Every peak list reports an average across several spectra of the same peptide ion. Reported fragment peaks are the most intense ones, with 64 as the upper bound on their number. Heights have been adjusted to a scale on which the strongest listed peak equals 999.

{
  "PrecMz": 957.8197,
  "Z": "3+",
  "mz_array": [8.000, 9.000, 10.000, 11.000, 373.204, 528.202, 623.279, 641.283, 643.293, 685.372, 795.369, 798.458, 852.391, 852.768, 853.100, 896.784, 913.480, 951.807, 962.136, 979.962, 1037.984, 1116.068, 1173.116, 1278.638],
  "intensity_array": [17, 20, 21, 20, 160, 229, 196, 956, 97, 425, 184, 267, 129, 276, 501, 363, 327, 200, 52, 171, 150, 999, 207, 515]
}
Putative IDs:
#1 PSMPDIPGIEHVIDSDAALDLPSKPEK (confidence 90%)
Formula: C126H203N31O43S
Monoisotopic mass: 2870.4372 Da
Order not fixed by the main ion series: P1-M3, P4-D5, P7-D16, A17-L19, P22-K24, P25-K27
Fragment matches:
y3: 373.204
y6: 685.372
y7: 798.458
y8: 913.480
y21^2+: 1116.068
y24^2+: 1278.638
y24^3+: 852.768
b5: 528.202
b6: 641.283
b16^2+: 852.391
b19^2+: 979.962
b6-H2O: 623.279
precursor-H2O^3+: 951.807
y24^3+ iso1: 853.100

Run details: The sample was taken from Zea mays. Fragmentation technique: CID.